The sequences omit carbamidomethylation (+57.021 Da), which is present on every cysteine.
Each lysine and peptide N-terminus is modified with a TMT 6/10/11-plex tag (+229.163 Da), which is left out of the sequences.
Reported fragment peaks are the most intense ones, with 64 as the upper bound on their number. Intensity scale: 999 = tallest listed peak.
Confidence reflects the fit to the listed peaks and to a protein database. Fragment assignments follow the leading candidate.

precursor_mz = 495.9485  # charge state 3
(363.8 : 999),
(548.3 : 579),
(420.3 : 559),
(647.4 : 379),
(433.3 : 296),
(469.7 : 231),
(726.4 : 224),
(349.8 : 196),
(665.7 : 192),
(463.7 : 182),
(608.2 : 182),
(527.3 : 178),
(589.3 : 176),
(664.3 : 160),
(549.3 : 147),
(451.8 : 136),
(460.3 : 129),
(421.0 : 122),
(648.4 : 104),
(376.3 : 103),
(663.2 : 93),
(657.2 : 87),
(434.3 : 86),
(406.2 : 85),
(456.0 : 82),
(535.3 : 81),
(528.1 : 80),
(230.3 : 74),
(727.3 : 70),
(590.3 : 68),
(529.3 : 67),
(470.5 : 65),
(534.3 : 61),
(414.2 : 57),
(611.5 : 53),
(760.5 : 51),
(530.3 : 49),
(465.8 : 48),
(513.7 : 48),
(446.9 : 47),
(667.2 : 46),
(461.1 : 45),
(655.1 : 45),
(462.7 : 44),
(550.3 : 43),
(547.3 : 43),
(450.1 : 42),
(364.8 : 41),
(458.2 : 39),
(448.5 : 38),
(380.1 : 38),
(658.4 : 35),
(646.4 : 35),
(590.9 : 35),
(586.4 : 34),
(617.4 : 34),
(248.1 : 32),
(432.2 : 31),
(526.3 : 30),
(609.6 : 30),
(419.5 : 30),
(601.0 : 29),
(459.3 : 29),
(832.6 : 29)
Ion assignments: [(363.8, "b4++"), (376.3, "y1"), (420.3, "b5++"), (433.3, "y2"), (434.3, "y2 13C"), (460.3, "b2"), (461.1, "b2 13C"), (469.7, "b6++"), (527.3, "b7++"), (548.3, "y3"), (549.3, "y3 13C"), (589.3, "b3"), (590.3, "b3 13C"), (647.4, "y4"), (648.4, "y4 13C"), (726.4, "b4"), (727.3, "b4 13C"), (760.5, "y5")]
Shortlist:
- TEEHLVDGK (99%)
Molecular formula: C59[13C]8H110N14[15N]2O21 | Monoisotopic mass: 1484.8241 Da | Explained intensity: 59% | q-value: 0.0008 | Organism: Pelagomonas calceolata | Precursor neutral mass: 1484.824 Da

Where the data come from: Species: Pelagomonas calceolata. Recorded for this sample: strain: CCMP1756; material: cells; medium: Aquil synthetic seawater; mixed conditions: iron replete, deplete and resupply at high and low light, day and night, plus pooled reference; fraction: 9. Enzyme: trypsin. These are CID spectra acquired on LTQ Orbitrap Velos. Fragment masses are of low resolution, good to about 0.5 m/z.